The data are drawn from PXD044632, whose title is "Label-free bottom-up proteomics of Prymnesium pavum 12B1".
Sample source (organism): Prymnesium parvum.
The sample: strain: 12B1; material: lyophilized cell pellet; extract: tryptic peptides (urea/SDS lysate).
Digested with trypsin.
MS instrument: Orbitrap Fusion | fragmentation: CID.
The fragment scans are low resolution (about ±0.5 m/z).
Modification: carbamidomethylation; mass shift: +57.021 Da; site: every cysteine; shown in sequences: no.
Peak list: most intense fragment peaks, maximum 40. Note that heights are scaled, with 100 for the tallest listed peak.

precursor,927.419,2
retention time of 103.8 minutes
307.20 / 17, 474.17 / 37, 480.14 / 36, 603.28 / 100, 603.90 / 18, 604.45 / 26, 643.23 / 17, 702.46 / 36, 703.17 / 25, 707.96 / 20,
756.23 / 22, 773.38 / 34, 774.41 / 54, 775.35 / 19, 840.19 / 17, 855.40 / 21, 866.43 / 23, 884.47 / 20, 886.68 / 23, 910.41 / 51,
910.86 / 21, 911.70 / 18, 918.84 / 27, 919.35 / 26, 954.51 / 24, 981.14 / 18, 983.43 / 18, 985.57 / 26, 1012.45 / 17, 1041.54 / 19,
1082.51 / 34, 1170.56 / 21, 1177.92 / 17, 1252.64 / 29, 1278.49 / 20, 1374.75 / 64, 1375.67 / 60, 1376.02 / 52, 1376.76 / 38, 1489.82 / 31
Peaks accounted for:
- 474.17: y4
- 480.14: b4
- 603.28: y5
- 702.46: y6
- 756.23: y7-NH3
- 773.38: y7
- 886.68: y8
- 919.35: precursor-NH3++
- 1374.75: y12
- 1375.67: y12 iso1
Possible sequences: {"M[Oxidation]SMNPFDEIAVEEAVR": "leaning, 75%", "MSM[Oxidation]NPFDEIAVEEAVR": "doubtful, 10%"}
Positional isomers that this scan does not fully resolve.
Source protein: Electron transfer flavoprotein subunit beta (AB1Y20_001528, A0AB34K805)
Position in protein: 51-66
Precursor neutral mass: 1852.823 Da